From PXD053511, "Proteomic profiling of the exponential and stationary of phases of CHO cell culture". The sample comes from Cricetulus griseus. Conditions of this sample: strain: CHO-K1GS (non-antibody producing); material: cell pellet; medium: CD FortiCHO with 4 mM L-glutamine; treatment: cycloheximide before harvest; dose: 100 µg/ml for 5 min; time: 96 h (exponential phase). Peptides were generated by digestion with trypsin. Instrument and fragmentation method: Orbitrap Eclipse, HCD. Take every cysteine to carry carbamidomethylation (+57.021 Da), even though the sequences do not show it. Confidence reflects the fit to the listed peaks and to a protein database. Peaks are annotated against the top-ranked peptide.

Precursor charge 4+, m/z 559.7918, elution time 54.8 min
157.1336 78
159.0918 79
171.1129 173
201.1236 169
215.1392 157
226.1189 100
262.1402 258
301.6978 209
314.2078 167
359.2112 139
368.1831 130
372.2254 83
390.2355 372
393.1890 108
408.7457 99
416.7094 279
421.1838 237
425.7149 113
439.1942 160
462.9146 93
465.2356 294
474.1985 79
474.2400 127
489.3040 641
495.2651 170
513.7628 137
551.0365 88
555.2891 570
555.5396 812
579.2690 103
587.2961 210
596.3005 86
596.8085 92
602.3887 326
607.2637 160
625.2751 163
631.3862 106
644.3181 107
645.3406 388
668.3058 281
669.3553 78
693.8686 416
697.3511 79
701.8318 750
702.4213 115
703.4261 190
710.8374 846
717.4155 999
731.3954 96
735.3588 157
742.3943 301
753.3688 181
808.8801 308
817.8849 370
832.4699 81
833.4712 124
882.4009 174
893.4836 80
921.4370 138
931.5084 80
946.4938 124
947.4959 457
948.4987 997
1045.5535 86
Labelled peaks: y2 262.1402, y3 390.2355, y4 489.3040, y5 602.3887, y5++ 301.6978, y6 717.4155, y6++ 359.2112, y7++ 408.7457, y8 931.5084, y9 1045.5535, y11++ 645.3406, y12++ 693.8686, y12+++ 462.9146, y13++ 742.3943, y13+++ 495.2651, y17+++ 669.3553, b4 439.1942, b5 625.2751, b6 753.3688, b7++ 425.7149, b8++ 474.2400, b10++ 596.3005, b12++ 710.8374, b14++ 817.8849, b18+++ 697.3511, y3-H2O 372.2254, b4-H2O 421.1838, b5-H2O 607.2637, b6-H2O 735.3588, b6-H2O++ 368.1831, b7-H2O++ 416.7094, b8-H2O++ 465.2356, b9-H2O++ 513.7628, b10-H2O++ 587.2961, b11-H2O++ 644.3181, b12-H2O++ 701.8318, b14-H2O++ 808.8801, precursor-H2O++++ 555.2891, precursor-NH3++++ 555.5396, PFND internal 474.1985, PPPFND internal 668.3058, imm. W 159.0918
Candidate peptides: {"ETAHWKPPPFNDVDIVKDK": "99%"}
Calculated monoisotopic mass: 2235.1324 Da; Matched intensity: 75%; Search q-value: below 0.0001; Measured neutral mass: 2235.138 Da; Stretches of unproven order: E1-T2, A3-H4, P9-F10